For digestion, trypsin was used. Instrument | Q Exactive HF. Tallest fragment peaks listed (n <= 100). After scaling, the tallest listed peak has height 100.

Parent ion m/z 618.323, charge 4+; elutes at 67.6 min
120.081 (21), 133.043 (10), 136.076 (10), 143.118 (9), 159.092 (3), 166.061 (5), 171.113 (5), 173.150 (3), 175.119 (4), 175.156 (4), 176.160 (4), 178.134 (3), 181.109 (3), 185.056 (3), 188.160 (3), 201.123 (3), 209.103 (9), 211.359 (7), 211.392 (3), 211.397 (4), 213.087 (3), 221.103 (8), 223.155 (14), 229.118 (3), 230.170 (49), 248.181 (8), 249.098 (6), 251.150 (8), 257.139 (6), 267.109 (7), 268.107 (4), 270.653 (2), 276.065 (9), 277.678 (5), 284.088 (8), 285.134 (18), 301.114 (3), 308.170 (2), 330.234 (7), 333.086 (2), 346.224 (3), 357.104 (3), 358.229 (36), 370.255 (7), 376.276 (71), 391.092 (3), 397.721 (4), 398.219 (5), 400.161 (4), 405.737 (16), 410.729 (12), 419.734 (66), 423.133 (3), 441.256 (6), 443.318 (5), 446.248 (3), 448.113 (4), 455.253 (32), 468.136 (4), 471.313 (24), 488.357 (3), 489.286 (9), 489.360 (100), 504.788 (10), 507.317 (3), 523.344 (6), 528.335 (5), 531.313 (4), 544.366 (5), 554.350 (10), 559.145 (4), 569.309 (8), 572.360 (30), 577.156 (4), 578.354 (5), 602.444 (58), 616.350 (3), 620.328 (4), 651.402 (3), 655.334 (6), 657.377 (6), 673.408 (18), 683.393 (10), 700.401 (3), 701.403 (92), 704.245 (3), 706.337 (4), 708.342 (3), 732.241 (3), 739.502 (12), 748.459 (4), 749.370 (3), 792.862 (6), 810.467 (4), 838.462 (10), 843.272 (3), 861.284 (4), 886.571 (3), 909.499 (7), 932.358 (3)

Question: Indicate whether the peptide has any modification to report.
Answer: Yes. Present: a TMT 6/10/11-plex tag on the N-terminus, carbamidomethylation on C11 and a TMT 6/10/11-plex tag on K17.

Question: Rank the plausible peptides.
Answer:
* (tmt)-QLTEHAVEGDC(cam)DFHILK(tmt)	very strong

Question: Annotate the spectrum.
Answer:
y2 489.36
b4 701.40
y1 376.28
b5++ 419.73
y3 602.44
tag ion 230.17
b1 358.23
b6++ 455.25
b3 572.36
b2 471.31
F immonium 120.08
internal-FH 285.13
a4 673.41
internal-HI-CO 223.16
b5-H2O++ 410.73
y4 739.50
b3-H2O 554.35
b5 838.46
b4-H2O 683.39
C(cam) immonium 133.04
b7++ 504.79
internal-HA 209.10
internal-AV-CO 143.12
internal-DC(cam) 276.07
b8++ 569.31
internal-HI 251.15
y4++ 370.26
internal-EH 267.11
a1 330.23
b6 909.50
b12++ 792.86
internal-EH-H2O 249.10
b10++ 655.33
internal-FH-CO 257.14
a2 443.32
internal-FHI 398.22
internal-AV 171.11
a3 544.37
internal-GDC(cam)D 448.11
a5 810.47
internal-DFH 400.16
internal-VE-CO 201.12
internal-HA-CO 181.11
internal-C(cam)DF 423.13
internal-DC(cam)D 391.09
b6-H2O++ 446.25
y5 886.57
internal-VE 229.12
internal-HAV 308.17
internal-GDC(cam) 333.09

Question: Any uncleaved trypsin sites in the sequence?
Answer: No missed sites.